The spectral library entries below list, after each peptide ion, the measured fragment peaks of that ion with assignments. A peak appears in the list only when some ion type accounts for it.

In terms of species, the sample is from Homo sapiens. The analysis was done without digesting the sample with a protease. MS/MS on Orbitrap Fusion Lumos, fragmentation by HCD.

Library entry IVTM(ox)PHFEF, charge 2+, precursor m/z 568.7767
120.0810	401	F immonium
166.0865	344	y1
185.1651	999	a2
213.1602	272	b2
511.2285	153	int. PHFE
676.3096	727	y5
924.3933	774	y7
1023.4606	267	y8
P(correct): 0.99

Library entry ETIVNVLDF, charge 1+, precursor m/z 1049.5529
231.0979	431	b2
313.1876	590	int. VNV
327.2022	801	int. IVN
344.1805	933	b3
394.1963	254	y3
425.2392	747	b4-H2O
426.2712	326	int. IVNV
443.2513	582	b4
539.2833	599	b5-H2O
540.2675	394	b5-NH3
557.2924	475	b5
638.3512	798	b6-H2O
639.3363	344	b6-NH3
656.3657	999	b6
P(correct): 0.99

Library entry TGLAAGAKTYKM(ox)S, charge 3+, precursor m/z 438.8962
131.0815	569	a2
136.0758	675	Y immonium
159.0764	780	b2
189.0873	318	y2-CH4SO
242.1501	580	int. GLA
253.0845	612	y2
454.7457	414	y9-CH4SO++
486.7448	758	y9++
490.2655	611	y10-CH4SO++
522.2632	999	y10++
575.3176	303	y12-CH4SO++
578.8055	350	y11++
607.3152	425	y12++
645.2880	419	y5
901.4436	703	y8
972.4819	521	y9
1043.5183	315	y10
P(correct): 0.99

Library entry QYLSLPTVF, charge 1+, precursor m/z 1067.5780
264.1334	495	a2
265.1544	348	y2
280.1658	858	int. SLP-H2O
292.1288	728	b2
298.1757	451	int. SLP
405.2144	585	b3
463.2566	999	y4
474.2361	871	b4-H2O
492.2466	496	b4
P(correct): 0.99